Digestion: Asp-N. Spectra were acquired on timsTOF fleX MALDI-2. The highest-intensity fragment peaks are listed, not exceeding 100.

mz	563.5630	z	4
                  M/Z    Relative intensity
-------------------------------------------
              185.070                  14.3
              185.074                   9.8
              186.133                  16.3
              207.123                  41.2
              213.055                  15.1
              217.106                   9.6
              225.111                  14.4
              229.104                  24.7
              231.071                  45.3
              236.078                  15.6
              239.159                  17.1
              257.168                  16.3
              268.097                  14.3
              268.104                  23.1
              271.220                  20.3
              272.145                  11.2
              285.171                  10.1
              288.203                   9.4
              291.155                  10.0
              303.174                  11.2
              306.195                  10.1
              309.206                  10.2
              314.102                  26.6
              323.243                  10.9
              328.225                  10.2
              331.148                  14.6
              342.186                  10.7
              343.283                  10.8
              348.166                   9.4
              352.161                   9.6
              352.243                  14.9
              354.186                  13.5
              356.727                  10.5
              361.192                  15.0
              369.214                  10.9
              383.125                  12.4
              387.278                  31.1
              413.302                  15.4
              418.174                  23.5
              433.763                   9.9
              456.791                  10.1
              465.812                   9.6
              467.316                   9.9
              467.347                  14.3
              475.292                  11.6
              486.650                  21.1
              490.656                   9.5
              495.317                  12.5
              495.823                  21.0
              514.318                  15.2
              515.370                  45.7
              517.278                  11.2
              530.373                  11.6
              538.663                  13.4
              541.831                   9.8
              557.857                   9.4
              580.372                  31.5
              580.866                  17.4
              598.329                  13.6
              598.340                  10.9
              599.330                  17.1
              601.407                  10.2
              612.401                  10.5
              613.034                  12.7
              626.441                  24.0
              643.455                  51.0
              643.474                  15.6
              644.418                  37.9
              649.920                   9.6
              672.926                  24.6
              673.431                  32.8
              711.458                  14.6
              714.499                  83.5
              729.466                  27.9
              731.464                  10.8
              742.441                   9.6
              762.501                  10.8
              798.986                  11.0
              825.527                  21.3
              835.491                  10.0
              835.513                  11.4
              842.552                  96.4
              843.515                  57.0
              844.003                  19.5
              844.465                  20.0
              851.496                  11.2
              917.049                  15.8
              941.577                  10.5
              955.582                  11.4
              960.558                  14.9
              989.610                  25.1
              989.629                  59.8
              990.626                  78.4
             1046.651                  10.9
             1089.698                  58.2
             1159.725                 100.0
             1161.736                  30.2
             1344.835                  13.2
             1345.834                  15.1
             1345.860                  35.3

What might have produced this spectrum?
DDTSFGGNLGKAVFQAKKRVL 99%

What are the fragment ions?
- 213.055: b(2)-H2O
- 314.102: b(3)-H2O
- 387.278: y(3)
- 413.302: int(KKR)
- 486.650: y(13)^3
- 495.317: y(8)^2
- 515.370: y(4)
- 580.372: y(10)^2
- 626.441: y(5)-NH3
- 643.455: y(5)
- 644.418: y(11)^2
- 672.926: y(12)^2
- 673.431: y(12)^2 iso1
- 714.499: y(6)
- 729.466: y(13)^2
- 825.527: y(7)-NH3
- 842.552: y(7)
- 843.515: y(16)^2
- 917.049: y(17)^2
- 960.558: y(18)^2
- 989.629: y(8)
- 1159.725: y(10)
- 1344.835: y(12)
- 1345.834: y(12) iso1